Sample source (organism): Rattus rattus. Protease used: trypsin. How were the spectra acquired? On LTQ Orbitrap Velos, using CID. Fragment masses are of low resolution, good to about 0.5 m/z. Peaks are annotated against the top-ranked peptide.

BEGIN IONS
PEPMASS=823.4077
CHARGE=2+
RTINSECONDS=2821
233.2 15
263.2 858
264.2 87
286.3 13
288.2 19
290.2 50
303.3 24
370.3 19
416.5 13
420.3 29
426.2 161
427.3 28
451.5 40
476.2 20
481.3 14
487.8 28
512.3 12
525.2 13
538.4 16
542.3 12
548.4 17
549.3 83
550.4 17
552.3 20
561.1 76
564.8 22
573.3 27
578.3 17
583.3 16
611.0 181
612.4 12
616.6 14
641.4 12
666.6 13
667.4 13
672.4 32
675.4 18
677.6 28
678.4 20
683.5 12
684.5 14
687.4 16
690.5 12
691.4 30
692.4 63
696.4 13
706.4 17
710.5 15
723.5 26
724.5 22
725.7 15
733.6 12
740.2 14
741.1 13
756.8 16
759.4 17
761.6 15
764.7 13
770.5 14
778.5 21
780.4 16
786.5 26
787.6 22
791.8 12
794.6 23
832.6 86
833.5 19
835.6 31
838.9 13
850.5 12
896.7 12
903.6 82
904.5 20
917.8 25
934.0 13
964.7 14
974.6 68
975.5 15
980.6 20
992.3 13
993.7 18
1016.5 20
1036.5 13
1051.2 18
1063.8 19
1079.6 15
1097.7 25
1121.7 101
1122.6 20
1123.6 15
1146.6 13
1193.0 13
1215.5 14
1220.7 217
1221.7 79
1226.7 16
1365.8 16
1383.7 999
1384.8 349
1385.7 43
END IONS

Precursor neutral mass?
Take the m/z, subtract 1.00728, multiply what remains by 2, and you get 1644.801 Da.

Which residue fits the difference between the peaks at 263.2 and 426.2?
Between the peaks lies a gap of 163.0, matching tyrosine (Y), for which the residue mass is 163.1.

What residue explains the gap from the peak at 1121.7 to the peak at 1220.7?
A gap of 99.0 fits valine (V), residue mass 99.1.

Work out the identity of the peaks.
m/z 263.2: y2
m/z 426.2: y3
m/z 672.4: y5
m/z 1097.7: y10
m/z 420.3: b1
m/z 549.3: b2
m/z 832.6: b5
m/z 903.6: b6
m/z 974.6: b7
m/z 1121.7: b8
m/z 1220.7: b9
m/z 1383.7: b10
m/z 427.3: y3 isotope
m/z 550.4: b2 isotope
m/z 833.5: b5 isotope
m/z 904.5: b6 isotope
m/z 975.5: b7 isotope
m/z 1122.6: b8 isotope
m/z 1221.7: b9 isotope
m/z 1384.8: b10 isotope

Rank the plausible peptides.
{"[iTRAQ8plex]-DEPSVAAM[Oxidation]VYPF": "99%"}

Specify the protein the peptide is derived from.
ATP-citrate synthase (Acly, P16638, Rattus norvegicus), residues 521 to 532.